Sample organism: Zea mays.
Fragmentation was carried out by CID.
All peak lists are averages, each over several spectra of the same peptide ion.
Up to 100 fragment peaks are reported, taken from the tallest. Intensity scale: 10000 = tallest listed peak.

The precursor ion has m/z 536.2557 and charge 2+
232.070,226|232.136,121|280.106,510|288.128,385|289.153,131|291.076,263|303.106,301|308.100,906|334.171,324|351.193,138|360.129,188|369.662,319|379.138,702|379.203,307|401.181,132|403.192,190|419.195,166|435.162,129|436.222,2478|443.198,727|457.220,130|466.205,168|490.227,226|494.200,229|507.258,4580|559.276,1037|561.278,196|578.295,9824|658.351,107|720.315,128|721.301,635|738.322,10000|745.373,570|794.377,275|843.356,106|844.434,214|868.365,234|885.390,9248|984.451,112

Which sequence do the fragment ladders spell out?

The precursor is at m/z 536.2557, its charge is 2+, and its neutral mass is 1070.497 Da.

y ladder (C-terminus first), start = water + proton (19.018):
y2 232.136: +213.118 = maybe G + R, or N + V; order not shown
y3 379.203: +147.067 = F
y4 436.222: +57.019 = G
y5 507.258: +71.036 = A
y6 578.295: +71.037 = A
y ion 738.322: +160.027 = maybe C + G; order not shown
y ion 885.390: +147.068 = F
y ion 984.451: +99.061 = V
MH+ exceeds the last y ion by 87.05, corresponding to S

The b series is read from the N-terminus and starts from a proton (1.007):
b ion 334.171: +333.164 = maybe F + W; order not shown
b ion 494.200: +160.029 = maybe C + G; order not shown

That gives SVF(160.029 Da)AAGF(213.118 Da); these steps do not settle the rest.

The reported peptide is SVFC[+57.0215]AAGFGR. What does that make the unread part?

C[+57.0215] accounts for the 160.029 gap (calc. 160.031).
GR accounts for the 213.118 gap (calc. 213.123).
Its calculated mass is 1070.497 Da, and the precursor gives 1070.497.

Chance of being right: 99%
Fragment matches: 232.136 y2 +GR, 379.203 y3 +F, 436.222 y4 +G, 507.258 y5 +A, 578.295 y6 +A, 738.322 y7 +C[+57.0215], 369.662 y7++, 885.390 y8 +F, 443.198 y8++, 984.451 y9 +V, 334.171 b3 +SVF, 494.200 b4 +C[+57.0215], 419.195 y4-NH3, 490.227 y5-NH3, 721.301 y7-NH3, 868.365 y8-NH3, 466.205 a4, 232.070 internal-C[+57.0215]A, 280.106 internal-FC[+57.0215]-CO, 303.106 internal-C[+57.0215]AA, 308.100 internal-FC[+57.0215], 360.129 internal-C[+57.0215]AAG, 379.138 internal-FC[+57.0215]A